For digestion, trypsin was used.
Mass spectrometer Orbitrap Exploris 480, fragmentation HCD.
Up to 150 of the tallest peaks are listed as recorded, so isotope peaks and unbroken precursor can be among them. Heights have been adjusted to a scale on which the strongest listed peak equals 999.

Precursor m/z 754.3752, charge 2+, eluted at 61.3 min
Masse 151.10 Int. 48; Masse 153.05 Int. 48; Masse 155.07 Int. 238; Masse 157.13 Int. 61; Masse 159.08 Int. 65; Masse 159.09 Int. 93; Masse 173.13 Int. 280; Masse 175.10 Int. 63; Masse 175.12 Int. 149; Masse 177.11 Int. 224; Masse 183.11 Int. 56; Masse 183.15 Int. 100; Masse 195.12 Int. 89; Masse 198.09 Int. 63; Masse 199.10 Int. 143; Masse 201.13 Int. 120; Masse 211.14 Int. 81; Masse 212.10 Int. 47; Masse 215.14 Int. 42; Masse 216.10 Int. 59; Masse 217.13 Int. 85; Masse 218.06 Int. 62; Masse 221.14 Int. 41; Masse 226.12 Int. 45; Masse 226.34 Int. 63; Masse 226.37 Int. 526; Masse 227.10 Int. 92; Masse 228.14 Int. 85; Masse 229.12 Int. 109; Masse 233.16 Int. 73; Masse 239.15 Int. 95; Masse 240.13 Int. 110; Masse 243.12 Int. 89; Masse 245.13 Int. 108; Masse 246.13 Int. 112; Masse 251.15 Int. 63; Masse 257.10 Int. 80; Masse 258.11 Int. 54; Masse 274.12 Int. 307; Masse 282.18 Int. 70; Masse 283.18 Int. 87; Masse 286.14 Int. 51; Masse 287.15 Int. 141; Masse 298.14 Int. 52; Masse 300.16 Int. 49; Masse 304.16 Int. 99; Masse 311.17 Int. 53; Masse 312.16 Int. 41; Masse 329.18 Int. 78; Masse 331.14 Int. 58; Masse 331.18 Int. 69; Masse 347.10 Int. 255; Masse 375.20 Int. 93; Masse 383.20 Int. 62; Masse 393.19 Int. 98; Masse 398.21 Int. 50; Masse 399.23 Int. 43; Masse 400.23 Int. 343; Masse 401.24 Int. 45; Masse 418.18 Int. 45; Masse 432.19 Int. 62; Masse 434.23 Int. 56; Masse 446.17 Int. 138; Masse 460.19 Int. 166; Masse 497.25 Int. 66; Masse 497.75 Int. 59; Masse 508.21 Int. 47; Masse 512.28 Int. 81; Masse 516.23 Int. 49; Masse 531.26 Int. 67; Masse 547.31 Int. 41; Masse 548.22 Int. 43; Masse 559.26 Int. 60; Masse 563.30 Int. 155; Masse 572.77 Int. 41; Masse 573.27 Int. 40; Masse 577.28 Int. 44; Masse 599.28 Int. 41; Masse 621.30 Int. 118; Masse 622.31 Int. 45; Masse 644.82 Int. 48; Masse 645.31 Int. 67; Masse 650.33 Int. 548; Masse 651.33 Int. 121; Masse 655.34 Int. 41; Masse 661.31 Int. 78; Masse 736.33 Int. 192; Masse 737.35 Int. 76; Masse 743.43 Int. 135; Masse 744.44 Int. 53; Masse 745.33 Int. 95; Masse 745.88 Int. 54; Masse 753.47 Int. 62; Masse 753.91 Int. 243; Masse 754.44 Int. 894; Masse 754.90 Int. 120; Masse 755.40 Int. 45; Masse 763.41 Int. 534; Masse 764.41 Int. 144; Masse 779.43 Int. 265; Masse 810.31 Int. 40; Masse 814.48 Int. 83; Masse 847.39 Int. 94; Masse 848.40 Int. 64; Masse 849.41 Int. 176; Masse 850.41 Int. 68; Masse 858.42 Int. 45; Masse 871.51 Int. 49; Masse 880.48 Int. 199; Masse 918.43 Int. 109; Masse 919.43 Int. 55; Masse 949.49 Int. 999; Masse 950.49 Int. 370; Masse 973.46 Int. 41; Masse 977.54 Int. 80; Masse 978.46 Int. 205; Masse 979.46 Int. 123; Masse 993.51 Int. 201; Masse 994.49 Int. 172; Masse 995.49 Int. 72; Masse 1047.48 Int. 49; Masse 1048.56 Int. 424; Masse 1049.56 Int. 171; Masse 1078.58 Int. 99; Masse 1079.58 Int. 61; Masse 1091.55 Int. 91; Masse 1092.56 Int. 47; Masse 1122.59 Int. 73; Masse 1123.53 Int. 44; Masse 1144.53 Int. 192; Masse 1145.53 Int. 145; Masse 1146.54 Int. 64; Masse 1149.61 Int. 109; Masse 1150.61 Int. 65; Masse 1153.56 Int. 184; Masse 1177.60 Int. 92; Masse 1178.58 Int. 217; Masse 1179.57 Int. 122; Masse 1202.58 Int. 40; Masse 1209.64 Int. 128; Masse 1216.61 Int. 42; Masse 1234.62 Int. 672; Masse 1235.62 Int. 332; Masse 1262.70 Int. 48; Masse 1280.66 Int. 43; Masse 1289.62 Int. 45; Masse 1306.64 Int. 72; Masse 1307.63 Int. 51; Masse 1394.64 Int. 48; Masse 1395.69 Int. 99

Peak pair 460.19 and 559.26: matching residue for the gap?
Gap: 99.07 | Match: valine (V) | Residue mass: 99.07

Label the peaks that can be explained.
175.12 y1 +R | 400.23 y4 +PAG | 563.30 y5 +Y | 650.33 y6 +S | 763.41 y7 +L | 949.49 y8 +W | 1048.56 y9 +V | 1177.60 y10 +E | 1234.62 y11 +G | 1394.64 y12 +C[+57.0215] | 274.12 b2 +LC[+57.0215] | 331.14 b3 +G | 460.19 b4 +E | 559.26 b5 +V | 745.33 b6 +W | 858.42 b7 +L | 383.20 y4-NH3 | 1216.61 y11-H2O | 246.13 a2 | 432.19 a4 | 531.26 a5 | 226.12 PAG internal | 286.14 GEV internal | 347.10 C[+57.0215]GE internal | 446.17 C[+57.0215]GEV internal | 159.09 imm W | 651.33 y6 iso1 | 764.41 y7 iso1 | 950.49 y8 iso1 | 1049.56 y9 iso1 | 1235.62 y11 iso1

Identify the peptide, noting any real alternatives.
LC[+57.0215]GEVWLSYPAGR - 99%

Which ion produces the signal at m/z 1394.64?
Ion y12 is the peak at m/z 1394.64: the last 12 residues (CGEVWLSYPAGR), charge 1+.

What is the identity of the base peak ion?
mz=949.49; ion=y8; description=the last 8 residues (WLSYPAGR), charge 1+

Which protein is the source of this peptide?
Isoform 5 of Synaptotagmin-like protein 2 (SYTL2, Q9HCH5-7), residues 410 to 422 (other genes whose proteins hold it: 1).

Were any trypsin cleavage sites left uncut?
The peptide contains none.